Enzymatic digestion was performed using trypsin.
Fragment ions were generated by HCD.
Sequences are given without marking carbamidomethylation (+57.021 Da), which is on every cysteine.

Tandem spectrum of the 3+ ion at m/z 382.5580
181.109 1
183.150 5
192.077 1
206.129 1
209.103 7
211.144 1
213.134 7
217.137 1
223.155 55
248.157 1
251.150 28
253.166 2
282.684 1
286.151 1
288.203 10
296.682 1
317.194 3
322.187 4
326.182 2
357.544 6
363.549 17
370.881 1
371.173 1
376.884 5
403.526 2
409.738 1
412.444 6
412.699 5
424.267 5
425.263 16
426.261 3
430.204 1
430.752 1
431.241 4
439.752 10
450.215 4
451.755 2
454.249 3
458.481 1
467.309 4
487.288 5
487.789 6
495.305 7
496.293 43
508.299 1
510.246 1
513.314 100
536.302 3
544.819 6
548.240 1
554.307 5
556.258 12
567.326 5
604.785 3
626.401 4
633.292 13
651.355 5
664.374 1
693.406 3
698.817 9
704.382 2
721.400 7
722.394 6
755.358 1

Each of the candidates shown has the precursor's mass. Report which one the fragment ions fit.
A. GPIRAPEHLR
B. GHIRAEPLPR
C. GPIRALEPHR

The answer is GPIRAPEHLR, option A. b and y ions with a match: 15 for A, 1 for B and 9 for C.

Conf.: 0.99
Peak assignments: y3++ at 213.134 | b5++ at 248.157 | y2+ at 288.203 | b6++ at 296.682 | y5++ at 326.182 | y9+++ at 363.549 | prec-NH3+++ at 376.884 | b4+ at 424.267 | y3+ at 425.263 | y7-NH3++ at 431.241 | y7++ at 439.752 | a5+ at 467.309 | y8-H2O++ at 487.288 | y8-H2O++ iso1 at 487.789 | b5+ at 495.305 | y8++ at 496.293 | y9++ at 544.819 | y4+ at 554.307 | y5+ at 651.355 | PIRAPE internal at 664.374 | a7+ at 693.406 | b7+ at 721.400 | y6+ at 722.394